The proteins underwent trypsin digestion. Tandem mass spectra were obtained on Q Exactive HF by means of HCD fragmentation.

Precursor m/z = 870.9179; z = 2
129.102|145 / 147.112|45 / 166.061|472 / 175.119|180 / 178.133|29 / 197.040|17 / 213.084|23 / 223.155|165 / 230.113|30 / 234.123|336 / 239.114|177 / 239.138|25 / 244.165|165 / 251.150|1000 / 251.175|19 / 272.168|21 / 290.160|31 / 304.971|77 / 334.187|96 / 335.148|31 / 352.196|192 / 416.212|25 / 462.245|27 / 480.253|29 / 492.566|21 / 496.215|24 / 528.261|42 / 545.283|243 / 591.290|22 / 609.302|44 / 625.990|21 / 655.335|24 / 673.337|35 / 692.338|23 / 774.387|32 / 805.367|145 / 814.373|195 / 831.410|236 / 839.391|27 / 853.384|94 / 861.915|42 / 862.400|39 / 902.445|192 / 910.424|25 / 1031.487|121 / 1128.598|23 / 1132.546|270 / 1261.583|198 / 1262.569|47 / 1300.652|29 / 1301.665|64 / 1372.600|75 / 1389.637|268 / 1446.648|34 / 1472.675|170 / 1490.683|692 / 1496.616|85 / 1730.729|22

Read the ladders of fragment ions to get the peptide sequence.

From precursor m/z 870.9179 and charge 2+, the neutral mass comes to 1739.821 Da.

Beginning at water plus a proton (19.018), read the y ions from the C-terminus:
y1 175.119: +156.101 = R
y2 335.148: +160.029 = C(+57.02)
y4 545.283: +210.135 = a gap that may be L/I + P (this step gives no order)
y5 673.337: +128.054 = Q
y6 774.387: +101.050 = T
y7 831.410: +57.023 = G
y8 902.445: +71.035 = A
y9 1031.487: +129.042 = E
y10 1132.546: +101.059 = T
y11 1261.583: +129.037 = E
y12 1389.637: +128.054 = Q
y13 1490.683: +101.046 = T
Step from the final y ion to the whole peptide (MH+): 250.15 = a gap that may be H + L/I (this step gives no order)

b ladder (N-terminus first), start = proton (1.007):
b2 251.150: +250.143 = a gap that may be H + L/I (this step gives no order)
b3 352.196: +101.046 = T
b4 480.253: +128.057 = Q
b5 609.302: +129.049 = E
b7 839.391: +230.089 = a gap that may be E + T, or M + V (this step gives no order)
b8 910.424: +71.033 = A

Combined: [250.143 Da]TQETEAGTQ[210.135 Da]C[Carbamidomethyl]R. These steps give only the mass of each gap.

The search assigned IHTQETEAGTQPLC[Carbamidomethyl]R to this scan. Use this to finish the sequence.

IH accounts for the 250.143 gap (calc. 250.143).
PL accounts for the 210.135 gap (calc. 210.137).
The peptide's calculated mass is 1739.826 Da.

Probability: 99%
Assignments: b2 251.150; y13 1490.683; y10 1132.546; y12 1389.637; y4 545.283; y7 831.410; y11 1261.583; y14^2+ 814.373; y8 902.445; b3 352.196; y1 175.119; int HT 239.114; y13-H2O 1472.675; a2 223.155; y14-H2O^2+ 805.367; y9 1031.487; b3-H2O 334.187; y12-NH3 1372.600; b5 609.302; y4-NH3 528.261; precursor-H2O^2+ 861.915; precursor-NH3^2+ 862.400; y5 673.337; y6 774.387; y2 335.148; int TQ 230.113; b4 480.253; b4-H2O 462.245; b7 839.391; b8 910.424; y7^2+ 416.212; int HTQE 496.215; b6-H2O 692.338; b5-H2O 591.290